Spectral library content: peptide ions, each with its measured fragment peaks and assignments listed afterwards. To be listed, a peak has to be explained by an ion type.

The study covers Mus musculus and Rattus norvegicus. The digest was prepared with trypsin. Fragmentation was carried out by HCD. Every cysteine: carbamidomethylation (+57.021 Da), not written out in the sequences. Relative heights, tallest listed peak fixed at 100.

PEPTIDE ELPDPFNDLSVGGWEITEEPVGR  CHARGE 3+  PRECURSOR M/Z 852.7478
102.055 12 a1
120.081 19 F immonium
159.091 84 W immonium
175.118 21 y1
197.128 12 int(PV)
213.087 27 int(PD)
215.139 37 a2
225.123 9 b2-18
232.141 14 y2
243.133 21 b2
244.108 11 int(GW)
301.128 10 int(GGW)
326.168 8 int(LPD)
359.169 10 int(PFN)
428.261 85 y4
430.171 8 int(GGWE)
474.198 16 int(DPFN)
557.302 43 y5
571.246 8 int(PDPFN)
686.340 33 y6
787.391 100 y7
900.475 61 y8
1011.508 14 y9-18
1029.515 41 y9
1041.485 9 b9
1227.573 10 b11
1272.620 13 y11
1329.633 17 y12
Conf.: 99%